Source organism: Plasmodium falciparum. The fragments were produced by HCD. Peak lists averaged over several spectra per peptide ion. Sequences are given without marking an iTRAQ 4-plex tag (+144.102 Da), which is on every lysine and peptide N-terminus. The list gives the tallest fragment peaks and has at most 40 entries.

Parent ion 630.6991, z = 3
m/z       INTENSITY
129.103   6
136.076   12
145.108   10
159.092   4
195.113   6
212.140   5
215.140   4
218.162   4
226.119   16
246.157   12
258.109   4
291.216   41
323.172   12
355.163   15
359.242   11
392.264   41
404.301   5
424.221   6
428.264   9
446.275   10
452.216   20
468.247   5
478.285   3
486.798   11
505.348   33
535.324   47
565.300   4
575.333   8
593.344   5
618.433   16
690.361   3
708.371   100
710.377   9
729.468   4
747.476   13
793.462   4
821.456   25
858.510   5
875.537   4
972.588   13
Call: TISFDIPPQEILTK
Certainty: 0.99
Calculated mass: 1889.0754 Da | Matched intensity: 92% | Bond coverage: 13 of 13
Interpreted peaks: 291.216 y1, 392.264 y2, 505.348 y3, 618.433 y4, 747.476 y5, 875.537 y6, 972.588 y7, 486.798 y7²⁺, 535.324 y8²⁺, 246.157 b1, 359.242 b2, 446.275 b3, 593.344 b4, 708.371 b5, 821.456 b6, 729.468 y5-H2O, 858.510 y6-NH3, 478.285 y7-NH3²⁺, 428.264 b3-H2O, 575.333 b4-H2O, 690.361 b5-H2O, 218.162 a1, 793.462 a6, 195.113 int PP, 215.140 int LT, 226.119 int PQ, 258.109 int QE, 323.172 int PPQ, 355.163 int PQE, 452.216 int PPQE, 468.247 int PQEI, 565.300 int PPQEI, 145.108 whole tag